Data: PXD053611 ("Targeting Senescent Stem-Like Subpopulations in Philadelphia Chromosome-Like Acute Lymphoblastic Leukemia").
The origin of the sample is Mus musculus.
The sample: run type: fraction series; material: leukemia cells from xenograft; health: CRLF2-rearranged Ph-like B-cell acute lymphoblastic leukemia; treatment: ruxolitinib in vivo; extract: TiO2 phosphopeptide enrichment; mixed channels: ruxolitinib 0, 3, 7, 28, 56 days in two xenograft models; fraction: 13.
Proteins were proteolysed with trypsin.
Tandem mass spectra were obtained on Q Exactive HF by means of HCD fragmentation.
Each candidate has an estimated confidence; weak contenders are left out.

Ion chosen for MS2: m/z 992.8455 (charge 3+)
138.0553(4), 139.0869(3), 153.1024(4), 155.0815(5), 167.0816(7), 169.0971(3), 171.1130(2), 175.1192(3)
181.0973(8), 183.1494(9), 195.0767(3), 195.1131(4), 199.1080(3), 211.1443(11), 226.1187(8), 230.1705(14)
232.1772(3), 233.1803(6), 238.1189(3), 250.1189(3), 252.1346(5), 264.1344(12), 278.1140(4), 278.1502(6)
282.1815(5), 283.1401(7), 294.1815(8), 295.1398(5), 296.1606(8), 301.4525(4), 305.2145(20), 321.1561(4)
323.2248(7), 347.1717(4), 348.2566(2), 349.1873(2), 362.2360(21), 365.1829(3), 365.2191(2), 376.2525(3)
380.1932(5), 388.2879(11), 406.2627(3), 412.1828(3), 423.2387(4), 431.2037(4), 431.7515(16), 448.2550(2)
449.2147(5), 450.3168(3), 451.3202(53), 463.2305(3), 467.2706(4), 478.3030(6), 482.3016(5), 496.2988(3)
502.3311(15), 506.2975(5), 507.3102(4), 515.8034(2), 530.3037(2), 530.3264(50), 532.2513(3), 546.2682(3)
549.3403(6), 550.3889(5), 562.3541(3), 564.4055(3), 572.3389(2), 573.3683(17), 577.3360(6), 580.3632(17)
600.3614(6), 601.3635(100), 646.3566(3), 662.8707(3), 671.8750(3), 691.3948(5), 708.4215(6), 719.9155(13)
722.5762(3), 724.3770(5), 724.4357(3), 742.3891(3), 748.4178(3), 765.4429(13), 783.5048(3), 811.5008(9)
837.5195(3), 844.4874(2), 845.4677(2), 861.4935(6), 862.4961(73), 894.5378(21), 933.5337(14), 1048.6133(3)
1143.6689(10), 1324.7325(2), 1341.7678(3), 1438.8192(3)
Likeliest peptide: (tmtpro)-GPAAPLT(ph)PGPQS(ph)PPTPLAPGQEK(tmtpro)
Confidence in the match: almost certain, 99%
PTMs: a TMTpro tag on the N-terminus, phosphorylation on T7, phosphorylation on S12 and a TMTpro tag on K23
Intensity explained: 73%
Cleavages seen: 13 of 22
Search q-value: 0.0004
Organism: Mus musculus
Observed mass: 2975.515 Da
Assignments:
* 451.3202 = y1 +K(tmtpro)
* 580.3632 = y2 +E
* 708.4215 = y3 +Q
* 765.4429 = y4 +G
* 862.4961 = y5 +P
* 431.7515 = y5^2
* 933.5337 = y6 +A
* 467.2706 = y6^2
* 1143.6689 = y8 +PL
* 572.3389 = y8^2
* 1341.7678 = y10 +PT
* 1438.8192 = y11 +P
* 719.9155 = y11^2
* 362.2360 = b1 +(tmtpro)-G
* 530.3264 = b3 +PA
* 601.3635 = b4 +A
* 811.5008 = b6 +PL
* 562.3541 = y2-H2O
* 691.3948 = y3-NH3
* 748.4178 = y4-NH3
* 844.4874 = y5-H2O
* 845.4677 = y5-NH3
* 423.2387 = y5-NH3^2
* 1324.7325 = y10-NH3
* 662.8707 = y10-NH3^2
* 894.5378 = b7-H3PO4
* 1048.6133 = b9-H3PO4
* 502.3311 = a3
* 573.3683 = a4
* 783.5048 = a6
* 155.0815 = internal PG
* 169.0971 = internal PA
* 171.1130 = internal PT-CO
* 181.0973 = internal PT-H2O
* 183.1494 = internal PL-CO
* 195.1131 = internal PP
* 199.1080 = internal PT
* 211.1443 = internal PL
* 226.1187 = internal PQ
* 252.1346 = internal PGP
* 278.1502 = internal PPT-H2O
* 282.1815 = internal APL
* 283.1401 = internal GPQ
* 296.1606 = internal PPT
* 380.1932 = internal PGPQ
* 412.1828 = internal PGQE
* 506.2975 = internal PPTPL
* 577.3360 = internal PPTPLA
* 305.2145 = whole tag